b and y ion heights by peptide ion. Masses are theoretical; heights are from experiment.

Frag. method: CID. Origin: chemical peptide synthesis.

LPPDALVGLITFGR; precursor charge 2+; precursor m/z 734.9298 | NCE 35
211.14 1 <b(2)>
379.21 5 <y(3)>
423.22 2 <b(4)>
480.26 14 <y(4)>
494.26 5 <b(5)>
593.34 12 <y(5)>
607.34 12 <b(6)>
629.86 14 <y(12)++>
678.39 100 <y(13)++>
706.41 31 <b(7)>
763.43 41 <b(8)>
862.51 18 <y(8)>
876.52 11 <b(9)>
975.60 8 <y(9)>
989.60 11 <b(10)>
1046.64 7 <y(10)>
1090.65 3 <b(11)>
1161.66 2 <y(11)>
1258.72 40 <y(12)>

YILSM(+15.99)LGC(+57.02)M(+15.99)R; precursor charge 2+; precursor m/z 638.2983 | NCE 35
277.15 36 <b(2)>
322.15 6 <y(2)>
390.24 16 <b(3)>
400.17 7 <y(6)++>
443.68 7 <y(7)++>
477.27 6 <b(4)>
482.18 18 <y(3)>
500.22 100 <y(8)++>
539.21 79 <y(4)>
556.77 8 <y(9)++>
624.31 18 <b(5)>
652.29 40 <y(5)>
737.39 23 <b(6)>
794.41 9 <b(7)>
799.33 22 <y(6)>
886.36 94 <y(7)>
954.44 3 <b(8)>
999.44 80 <y(8)>
1101.48 6 <b(9)>

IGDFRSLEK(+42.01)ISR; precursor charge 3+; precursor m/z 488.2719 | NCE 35
171.11 3 <b(2)>
262.15 5 <y(2)>
273.17 1 <y(4)++>
286.14 2 <b(3)>
375.24 6 <y(3)>
394.24 2 <y(6)++>
395.22 2 <b(7)++>
459.74 2 <b(8)++>
515.80 3 <y(8)++>
544.79 5 <b(9)++>
545.34 9 <y(4)>
589.31 15 <b(5)>
601.33 2 <b(10)++>
646.85 28 <y(10)++>
674.38 4 <y(5)>
675.36 100 <y(11)++>
789.43 1 <b(7)>

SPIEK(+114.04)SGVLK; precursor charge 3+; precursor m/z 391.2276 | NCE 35
130.60 1 <y(2)++>
147.11 24 <y(1)>
185.09 57 <b(2)>
208.65 2 <y(4)++>
252.16 11 <y(5)++>
260.20 39 <y(2)>
298.18 20 <b(3)>
335.18 100 <b(5)++>
359.27 14 <y(3)>
378.70 52 <b(6)++>
407.21 2 <b(7)++>
416.29 77 <y(4)>
427.22 37 <b(4)>
437.75 30 <y(7)++>
456.74 74 <b(8)++>
494.30 91 <y(8)++>
503.32 59 <y(5)>
513.28 29 <b(9)++>
542.82 27 <y(9)++>
669.36 5 <b(5)>
745.46 6 <y(6)>
813.41 1 <b(7)>
912.48 1 <b(8)>

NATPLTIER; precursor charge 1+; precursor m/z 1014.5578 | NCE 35
287.14 1 <b(3)>
304.16 3 <y(2)>
384.19 3 <b(4)>
417.25 15 <y(3)>
497.27 17 <b(5)>
518.29 31 <y(4)>
598.32 14 <b(6)>
631.38 13 <y(5)>
711.40 100 <b(7)>
728.43 94 <y(6)>
829.48 44 <y(7)>
840.45 20 <b(8)>
900.51 30 <y(8)>

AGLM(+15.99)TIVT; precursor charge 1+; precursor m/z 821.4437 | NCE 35
332.22 4 <y(3)>
389.19 8 <b(4)>
433.27 1 <y(4)>
490.23 6 <b(5)>
580.30 1 <y(5)>
603.32 59 <b(6)>
702.39 100 <b(7)>
750.41 3 <y(7)>

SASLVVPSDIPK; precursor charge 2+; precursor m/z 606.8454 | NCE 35
244.17 24 <y(2)>
246.11 3 <b(3)>
357.25 3 <y(3)>
359.19 9 <b(4)>
458.26 44 <b(5)>
527.81 15 <y(10)++>
557.33 46 <b(6)>
559.31 2 <y(5)>
563.33 4 <y(11)++>
654.38 1 <b(7)>
656.36 94 <y(6)>
755.43 100 <y(7)>
854.50 38 <y(8)>
856.44 3 <b(9)>
967.58 4 <y(9)>
969.53 48 <b(10)>
1054.61 3 <y(10)>

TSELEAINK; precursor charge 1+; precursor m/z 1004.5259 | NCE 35
318.13 3 <b(3)>
374.24 20 <y(3)>
431.21 14 <b(4)>
445.28 60 <y(4)>
560.26 15 <b(5)>
574.32 25 <y(5)>
631.29 100 <b(6)>
687.40 41 <y(6)>
744.38 56 <b(7)>
816.45 18 <y(7)>
858.42 11 <b(8)>
903.48 5 <y(8)>

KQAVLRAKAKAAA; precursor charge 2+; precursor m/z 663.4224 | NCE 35
328.20 2 <b(3)>
360.22 8 <y(4)>
384.25 2 <b(7)++>
427.27 2 <b(4)>
431.26 9 <y(5)>
448.30 5 <b(8)++>
483.81 12 <b(9)++>
540.35 3 <b(5)>
547.86 53 <b(10)++>
559.36 3 <y(6)>
583.38 54 <b(11)++>
599.37 3 <y(12)++>
618.90 100 <b(12)++>
630.39 6 <y(7)>
696.45 7 <b(6)>
767.49 8 <b(7)>
786.49 3 <y(8)>
895.58 24 <b(8)>
899.58 6 <y(9)>
966.62 21 <b(9)>
998.65 5 <y(10)>